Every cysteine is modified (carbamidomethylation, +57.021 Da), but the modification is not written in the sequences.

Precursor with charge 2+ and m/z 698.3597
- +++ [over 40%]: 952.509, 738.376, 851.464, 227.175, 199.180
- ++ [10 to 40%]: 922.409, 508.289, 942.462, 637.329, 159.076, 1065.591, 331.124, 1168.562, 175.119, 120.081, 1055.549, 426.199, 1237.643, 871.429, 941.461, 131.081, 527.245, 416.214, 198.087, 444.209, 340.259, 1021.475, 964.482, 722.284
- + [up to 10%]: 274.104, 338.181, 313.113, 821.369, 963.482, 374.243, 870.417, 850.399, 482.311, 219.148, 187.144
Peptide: GTGDLTLTEGLYR [almost certain]
Mods: none | Theoretical neutral mass: 1394.7042 Da | Precursor error: +0.5 ppm | Intensity explained: 60% | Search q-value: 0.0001 | Observed mass: 1394.705 Da
Fragment ions:
| m/z | ion |
|---|---|
| 131.081 | a2+ |
| 159.076 | b2+ |
| 175.119 | y1+ |
| 198.087 | b3-H2O+ |
| 274.104 | internal-TGD |
| 313.113 | b4-H2O+ |
| 331.124 | b4+ |
| 338.181 | y2+ |
| 416.214 | a5+ |
| 426.199 | b5-H2O+ |
| 444.209 | b5+ |
| 508.289 | y4+ |
| 527.245 | b6-H2O+ |
| 637.329 | y5+ |
| 738.376 | y6+ |
| 851.464 | y7+ |
| 870.417 | b9-H2O+ |
| 952.509 | y8+ |
| 1065.591 | y9+ |
| 1237.643 | y11+ |

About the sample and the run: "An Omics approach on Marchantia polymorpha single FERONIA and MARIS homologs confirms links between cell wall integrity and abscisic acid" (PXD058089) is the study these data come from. The specimen is from Marchantia polymorpha. Digestion of the proteins employed trypsin. The mass spectrometer used was Q Exactive Plus, with HCD as the fragmentation method.